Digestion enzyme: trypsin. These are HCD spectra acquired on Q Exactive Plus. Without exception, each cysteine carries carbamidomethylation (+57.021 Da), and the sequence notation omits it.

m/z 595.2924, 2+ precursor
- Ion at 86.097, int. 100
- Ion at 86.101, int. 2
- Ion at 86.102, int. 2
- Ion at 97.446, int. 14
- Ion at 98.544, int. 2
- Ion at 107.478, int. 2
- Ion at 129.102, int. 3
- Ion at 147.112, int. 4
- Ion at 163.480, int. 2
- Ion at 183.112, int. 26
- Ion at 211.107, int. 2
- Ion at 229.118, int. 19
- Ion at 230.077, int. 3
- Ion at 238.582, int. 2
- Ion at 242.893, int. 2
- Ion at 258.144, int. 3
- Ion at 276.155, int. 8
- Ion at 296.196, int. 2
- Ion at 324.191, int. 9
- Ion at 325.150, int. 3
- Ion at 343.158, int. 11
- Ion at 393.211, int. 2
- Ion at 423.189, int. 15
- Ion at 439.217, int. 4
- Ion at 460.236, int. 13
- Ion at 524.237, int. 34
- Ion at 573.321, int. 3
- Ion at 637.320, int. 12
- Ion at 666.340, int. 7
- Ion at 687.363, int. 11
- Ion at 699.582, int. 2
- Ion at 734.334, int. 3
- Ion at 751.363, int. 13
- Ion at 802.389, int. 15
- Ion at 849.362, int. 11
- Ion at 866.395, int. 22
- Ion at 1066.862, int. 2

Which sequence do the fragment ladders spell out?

A precursor at m/z 595.2924 with charge 2+ means a neutral mass of 1188.570 Da.

From a start of water plus a proton (19.018), the y ions read from the C-terminal end:
y1 147.112: +128.094 = K
y2 276.155: +129.043 = E
y3 423.189: +147.034 = M(+15.99)
y4 524.237: +101.048 = T
y5 637.320: +113.083 = L/I
y6 751.363: +114.043 = N
y7 866.395: +115.032 = D
What is left from the last y ion to MH+: 323.18 = a gap, left open

b ions, from the N-terminus, starting at a proton (1.007):
b(n) 211.107: +210.100 = a gap, left open
b(n) 324.191: +113.084 = L/I
b(n) 439.217: +115.026 = D
b(n) 666.340: +227.123 = a gap that may be A + R, or L/I + N, or Q + V (this step gives no order)

These singly charged ions give only part of the sequence: {210.100}LDNLTM[Oxidation]EK. L is written for L/I.

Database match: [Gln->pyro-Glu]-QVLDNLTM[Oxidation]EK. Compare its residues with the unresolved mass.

210.100 Da is [Gln->pyro-Glu]-QV, whose residues add up to 210.100.
Calculated mass 1188.570 Da; observed 1188.570 Da.

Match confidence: 99%
What each peak is: 86.097: imm(L/I) | 129.102: y1-H2O | 147.112: y1 | 183.112: a2 | 211.107: b2 | 229.118: internal-LD | 230.077: internal-DN | 258.144: y2-H2O | 276.155: y2 | 296.196: a3 | 324.191: b3 | 343.158: internal-LDN | 423.189: y3 | 439.217: b4 | 460.236: y4-CH4SO | 524.237: y4 | 573.321: y5-CH4SO | 637.320: y5 | 666.340: b6 | 687.363: y6-CH4SO | 734.334: y6-NH3 | 751.363: y6 | 802.389: y7-CH4SO | 849.362: y7-NH3 | 866.395: y7